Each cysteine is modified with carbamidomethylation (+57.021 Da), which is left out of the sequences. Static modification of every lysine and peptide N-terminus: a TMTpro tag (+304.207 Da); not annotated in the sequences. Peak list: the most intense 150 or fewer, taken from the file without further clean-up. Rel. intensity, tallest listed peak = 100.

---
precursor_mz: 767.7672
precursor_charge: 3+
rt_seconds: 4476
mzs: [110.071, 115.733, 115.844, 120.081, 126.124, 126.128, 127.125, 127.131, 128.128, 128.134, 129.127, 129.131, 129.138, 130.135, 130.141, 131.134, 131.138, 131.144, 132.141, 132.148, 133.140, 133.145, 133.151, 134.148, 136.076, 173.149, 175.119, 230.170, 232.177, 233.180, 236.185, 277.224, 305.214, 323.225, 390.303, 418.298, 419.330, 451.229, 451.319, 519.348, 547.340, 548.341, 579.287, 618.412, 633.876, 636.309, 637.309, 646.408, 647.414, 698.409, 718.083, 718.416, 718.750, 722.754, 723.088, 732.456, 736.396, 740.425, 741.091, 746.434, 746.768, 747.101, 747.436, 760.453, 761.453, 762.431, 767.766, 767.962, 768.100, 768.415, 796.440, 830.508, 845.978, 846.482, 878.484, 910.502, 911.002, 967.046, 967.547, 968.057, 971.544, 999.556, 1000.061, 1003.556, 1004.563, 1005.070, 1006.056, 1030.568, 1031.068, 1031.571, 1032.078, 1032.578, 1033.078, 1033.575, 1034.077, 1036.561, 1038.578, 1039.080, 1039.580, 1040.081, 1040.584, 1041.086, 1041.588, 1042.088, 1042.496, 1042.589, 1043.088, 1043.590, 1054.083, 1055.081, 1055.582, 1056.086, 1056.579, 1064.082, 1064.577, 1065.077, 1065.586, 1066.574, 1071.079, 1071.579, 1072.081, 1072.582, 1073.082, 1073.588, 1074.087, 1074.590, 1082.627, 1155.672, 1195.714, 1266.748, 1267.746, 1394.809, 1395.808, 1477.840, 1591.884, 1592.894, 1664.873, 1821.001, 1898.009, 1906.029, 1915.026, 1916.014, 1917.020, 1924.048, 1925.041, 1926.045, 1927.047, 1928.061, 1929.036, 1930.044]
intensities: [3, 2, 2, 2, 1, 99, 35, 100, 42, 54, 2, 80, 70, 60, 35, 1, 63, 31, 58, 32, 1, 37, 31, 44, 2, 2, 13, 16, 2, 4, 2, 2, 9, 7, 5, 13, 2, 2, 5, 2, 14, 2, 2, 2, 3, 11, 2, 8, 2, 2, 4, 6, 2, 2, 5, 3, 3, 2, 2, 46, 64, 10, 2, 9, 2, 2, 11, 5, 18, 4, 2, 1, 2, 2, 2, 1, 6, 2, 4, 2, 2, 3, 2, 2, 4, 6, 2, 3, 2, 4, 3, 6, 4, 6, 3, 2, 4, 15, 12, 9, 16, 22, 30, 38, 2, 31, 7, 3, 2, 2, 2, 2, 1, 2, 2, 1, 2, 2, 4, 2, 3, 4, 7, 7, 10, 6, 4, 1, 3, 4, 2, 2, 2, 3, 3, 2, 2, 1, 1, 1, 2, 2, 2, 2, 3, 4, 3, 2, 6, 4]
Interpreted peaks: y1+ +R (175.119); y3+ +FE (451.229); y4+ +Q (579.287); y6+ +KA (1082.627); b1+ +L (418.298); b2+ +E (547.340); b3+ +V (646.408); b4+ +N (760.453); y10-CH4SO+ (1477.840); y11-CH4SO+ (1591.884); b8-CH4SO+ (1155.672); b13-H2O++ (1055.081); a1+ (390.303); a2+ (519.348); a3+ (618.412); a4+ (732.456); precursor-CH4SO+++ (746.434); precursor+++ (767.766); F immonium (120.081); intact tag (305.214); reporter ion (126.124); reporter ion (126.128); reporter ion (127.125); reporter ion (127.131); reporter ion (128.128); reporter ion (128.134); reporter ion (129.127); reporter ion (129.131); reporter ion (129.138); reporter ion (130.135); reporter ion (130.141); reporter ion (131.134); reporter ion (131.138); reporter ion (131.144); reporter ion (132.141); reporter ion (132.148); reporter ion (133.140); reporter ion (133.145); reporter ion (133.151); reporter ion (134.148); b2+ isotope (548.341); b3+ isotope (647.414); precursor-CH4SO+++ isotope (746.768); precursor-CH4SO+++ 2nd isotope (747.101); precursor-CH4SO+++ 3rd isotope (747.436); b4+ isotope (761.453); precursor+++ isotope (768.100); b13-H2O++ isotope (1055.582); b13-H2O++ 2nd isotope (1056.086); b13-H2O++ 3rd isotope (1056.579); y11-CH4SO+ isotope (1592.894)
Proposed sequence: LEVNLQAM(ox)KAQFER (prob. 0.99)
PTMs: oxidation on M8
Elemental formula: C89[13C]14H171N23[15N]4O29S
Calculated monoisotopic mass: 2300.2808 Da
Precursor error: -0.4 ppm
Share of listed intensity explained: 71%
Order taken from the database: L5-M8, K9-A10, F12-E13

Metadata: Species of origin: Homo sapiens. Cleaved with trypsin. Instrument used: Orbitrap Exploris 480. Fragmentation used: HCD.